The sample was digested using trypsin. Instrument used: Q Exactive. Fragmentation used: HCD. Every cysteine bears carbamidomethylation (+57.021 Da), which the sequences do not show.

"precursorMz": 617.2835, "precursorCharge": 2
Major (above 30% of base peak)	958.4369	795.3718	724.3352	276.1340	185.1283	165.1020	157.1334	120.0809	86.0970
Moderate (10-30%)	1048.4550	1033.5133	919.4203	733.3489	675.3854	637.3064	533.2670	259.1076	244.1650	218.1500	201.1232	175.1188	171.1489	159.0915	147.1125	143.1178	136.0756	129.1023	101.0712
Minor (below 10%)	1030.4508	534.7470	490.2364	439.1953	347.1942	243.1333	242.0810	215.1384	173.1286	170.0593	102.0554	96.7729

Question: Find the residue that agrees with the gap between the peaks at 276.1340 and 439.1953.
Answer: Observed difference: 163.0613. Matching residue: tyrosine (Y). Residue mass: 163.0633.

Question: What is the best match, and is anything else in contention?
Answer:
  FQYASFNNSR (99%)

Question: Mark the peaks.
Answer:
ion	m/z
immonium F	120.0809
y8	958.4369
b2	276.1340
y7	795.3718
y6	724.3352
immonium Y	136.0756
b2-NH3	259.1076
y1	175.1188
immonium Q	101.0712
y5	637.3064
b3	439.1953
y4	490.2364
y9-H2O^2	534.7470

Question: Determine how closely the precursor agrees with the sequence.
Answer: Referenced to the computed m/z of 617.2860, the error is -4.0 ppm.

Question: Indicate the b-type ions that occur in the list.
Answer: b2 and b3.

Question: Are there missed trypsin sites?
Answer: Zero.

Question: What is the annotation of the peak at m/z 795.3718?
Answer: The ion observed at m/z 795.3718 is y7. It represents the last 7 residues (ASFNNSR), charge 1+.